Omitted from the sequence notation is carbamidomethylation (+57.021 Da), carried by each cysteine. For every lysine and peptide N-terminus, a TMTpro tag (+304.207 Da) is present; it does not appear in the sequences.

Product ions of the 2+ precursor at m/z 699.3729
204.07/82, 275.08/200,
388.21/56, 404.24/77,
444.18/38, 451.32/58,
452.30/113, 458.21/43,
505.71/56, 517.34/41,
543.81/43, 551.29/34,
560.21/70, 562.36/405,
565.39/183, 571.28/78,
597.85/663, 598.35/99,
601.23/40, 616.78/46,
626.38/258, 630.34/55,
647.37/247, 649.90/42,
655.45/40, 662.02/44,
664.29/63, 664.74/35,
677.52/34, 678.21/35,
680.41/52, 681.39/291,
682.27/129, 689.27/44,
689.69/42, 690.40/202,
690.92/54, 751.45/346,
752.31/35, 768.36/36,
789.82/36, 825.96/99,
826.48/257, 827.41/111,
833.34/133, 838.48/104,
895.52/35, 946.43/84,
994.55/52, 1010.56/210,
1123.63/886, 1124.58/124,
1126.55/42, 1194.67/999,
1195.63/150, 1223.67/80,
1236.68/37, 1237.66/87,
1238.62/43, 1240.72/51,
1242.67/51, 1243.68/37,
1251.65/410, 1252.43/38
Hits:
1. FLWSGDIAGQ (prob. 99%)
PTMs: only the fixed ones | Molecular formula: C59[13C]7H97N13[15N]2O18 | Theoretical neutral mass: 1396.7312 Da | Error: +0.1 ppm | Bonds covered: 9 of 9 | Peptide ends: one end was not made by the enzyme | Order not shown by the fragments: none
Explained peaks:
y2 +GQ 204.07
y3 +A 275.08
y4 +I 388.21
y6 +GD 560.21
y7 +S 647.37
y8 +W 833.34
y9 +L 946.43
b1 +F 452.30
b2 +L 565.39
b3 +W 751.45
b4 +S 838.48
b5 +G 895.52
b6 +D 1010.56
b7 +I 1123.63
b8 +A 1194.67
b9 +G 1251.65
y7-NH3 630.34
a9 1223.67
parent-H2O²⁺ 690.40
b3 isotope 752.31
b7 isotope 1124.58
b8 isotope 1195.63

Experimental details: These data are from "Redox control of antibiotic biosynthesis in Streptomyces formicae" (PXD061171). Material from Streptomyces formicae was analysed. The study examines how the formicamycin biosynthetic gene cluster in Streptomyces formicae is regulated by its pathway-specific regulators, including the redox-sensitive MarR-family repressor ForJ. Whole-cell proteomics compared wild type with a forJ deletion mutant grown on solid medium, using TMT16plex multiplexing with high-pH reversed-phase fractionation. The sample: material: whole-cell biomass; medium: SFM agar; time: 5 days growth. Peptides were produced with trypsin as the protease. Spectra were recorded on Orbitrap Eclipse using CID fragmentation. Expect fragment mass errors of up to 0.5 m/z.